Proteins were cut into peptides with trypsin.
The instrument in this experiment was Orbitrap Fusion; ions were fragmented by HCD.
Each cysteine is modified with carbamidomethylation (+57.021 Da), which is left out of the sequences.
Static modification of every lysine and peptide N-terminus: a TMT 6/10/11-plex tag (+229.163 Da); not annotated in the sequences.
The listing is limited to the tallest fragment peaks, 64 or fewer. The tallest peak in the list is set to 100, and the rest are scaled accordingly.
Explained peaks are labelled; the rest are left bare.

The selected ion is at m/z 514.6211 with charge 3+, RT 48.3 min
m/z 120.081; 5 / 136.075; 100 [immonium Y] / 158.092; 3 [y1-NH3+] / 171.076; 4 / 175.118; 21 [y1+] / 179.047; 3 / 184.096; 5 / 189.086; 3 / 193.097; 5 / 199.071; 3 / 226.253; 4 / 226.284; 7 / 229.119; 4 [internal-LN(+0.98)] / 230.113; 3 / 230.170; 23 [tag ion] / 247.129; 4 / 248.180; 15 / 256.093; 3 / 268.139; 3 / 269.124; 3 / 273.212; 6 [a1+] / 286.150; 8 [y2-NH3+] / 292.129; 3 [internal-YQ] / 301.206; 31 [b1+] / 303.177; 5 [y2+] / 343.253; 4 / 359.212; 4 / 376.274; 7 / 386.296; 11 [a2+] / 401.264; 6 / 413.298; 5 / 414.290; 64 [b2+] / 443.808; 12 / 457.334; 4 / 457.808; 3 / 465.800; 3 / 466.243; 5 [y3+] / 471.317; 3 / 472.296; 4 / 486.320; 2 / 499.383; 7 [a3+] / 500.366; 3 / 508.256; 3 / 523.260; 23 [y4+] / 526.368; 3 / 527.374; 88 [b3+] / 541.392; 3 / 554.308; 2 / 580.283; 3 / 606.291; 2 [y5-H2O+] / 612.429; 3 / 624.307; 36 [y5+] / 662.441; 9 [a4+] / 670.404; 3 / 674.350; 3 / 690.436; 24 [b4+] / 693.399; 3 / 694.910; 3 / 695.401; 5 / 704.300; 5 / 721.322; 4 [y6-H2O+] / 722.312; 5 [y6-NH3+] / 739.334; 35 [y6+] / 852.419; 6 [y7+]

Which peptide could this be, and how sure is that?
{"AILYLN(+0.98)TGYQR": "firm"}